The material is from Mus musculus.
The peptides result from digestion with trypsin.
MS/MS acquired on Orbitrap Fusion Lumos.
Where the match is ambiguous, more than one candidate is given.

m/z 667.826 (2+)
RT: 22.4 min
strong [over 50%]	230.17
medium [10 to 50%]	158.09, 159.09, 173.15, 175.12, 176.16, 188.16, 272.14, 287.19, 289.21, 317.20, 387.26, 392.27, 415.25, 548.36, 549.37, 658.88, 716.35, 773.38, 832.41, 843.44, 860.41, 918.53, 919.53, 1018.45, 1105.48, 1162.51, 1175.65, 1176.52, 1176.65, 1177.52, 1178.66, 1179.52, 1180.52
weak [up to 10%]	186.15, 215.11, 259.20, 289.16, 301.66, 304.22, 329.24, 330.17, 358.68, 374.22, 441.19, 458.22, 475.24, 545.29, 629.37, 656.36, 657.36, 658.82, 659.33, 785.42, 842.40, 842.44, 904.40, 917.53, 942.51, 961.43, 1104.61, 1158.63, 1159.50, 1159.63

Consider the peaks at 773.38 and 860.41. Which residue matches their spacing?
gap=87.03; residue=serine (S); residue mass=87.03

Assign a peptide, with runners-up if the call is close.
(tmt)-SGGGGGGGGSWGGR
Estimated confidence: high, 99%

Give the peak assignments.
158.09 [y1-17], 159.09 [immonium W], 175.12 [y1], 215.11 [y2-17], 230.17 [whole tag], 272.14 [y3-17], 289.16 [y3], 289.21 [a1], 317.20 [b1], 374.22 [b2], 458.22 [y4-17], 475.24 [y4], 545.29 [b5], 658.82 [precursor-18(2+)], 659.33 [b7], 716.35 [b8], 773.38 [b9], 832.41 [a10], 842.40 [b10-18], 860.41 [b10], 904.40 [y11], 961.43 [y12], 1018.45 [y13]

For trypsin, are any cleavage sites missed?
Zero.